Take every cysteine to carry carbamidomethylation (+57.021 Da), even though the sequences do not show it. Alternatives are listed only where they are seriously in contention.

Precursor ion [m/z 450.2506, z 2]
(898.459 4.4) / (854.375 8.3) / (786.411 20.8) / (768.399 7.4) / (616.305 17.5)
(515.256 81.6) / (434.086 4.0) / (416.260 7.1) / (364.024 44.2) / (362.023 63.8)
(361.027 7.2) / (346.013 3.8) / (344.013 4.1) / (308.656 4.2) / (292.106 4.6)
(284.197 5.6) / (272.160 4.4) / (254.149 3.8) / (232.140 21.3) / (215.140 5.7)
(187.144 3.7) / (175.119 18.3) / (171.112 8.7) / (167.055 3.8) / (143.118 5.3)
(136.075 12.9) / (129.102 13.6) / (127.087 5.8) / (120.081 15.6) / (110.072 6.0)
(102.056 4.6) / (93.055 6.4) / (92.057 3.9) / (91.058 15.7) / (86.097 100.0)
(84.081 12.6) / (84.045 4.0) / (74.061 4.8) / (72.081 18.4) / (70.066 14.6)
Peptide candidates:
  LGLTPADGR - very strong, 99%
Mods: none; Elemental formula: C38H66N12O13; Monoisotopic mass: 898.4872 Da; Precursor mass error: -0.6 ppm; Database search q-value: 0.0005; Order taken from the database: P5-D7
Ion assignments: y1 (175.119) | y2 (232.140) | y5 (515.256) | y6 (616.305) | y6^2 (308.656) | y8 (786.411) | b2 (171.112) | b3 (284.197) | y8-H2O (768.399) | a2 (143.118) | int(LT-CO) (187.144) | int(LT) (215.140) | int(GLT-H2O) (254.149) | int(GLT) (272.160) | P immonium (70.066) | T immonium (74.061) | L/I immonium (86.097)

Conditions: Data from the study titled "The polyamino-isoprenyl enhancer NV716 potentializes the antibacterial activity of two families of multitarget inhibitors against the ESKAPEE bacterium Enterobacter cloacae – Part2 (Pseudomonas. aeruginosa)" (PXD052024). The sample under study is from Pseudomonas aeruginosa BWHPSA046. Conditions of this sample: strain: PAO1; material: total cell lysate; extract: streptavidin enrichment of desthiobiotin-clicked proteins. Digestion was done with trypsin. MS used: Q Exactive Plus. Multiply charged fragments may be listed at their singly charged m/z, since the data were charge-deconvoluted.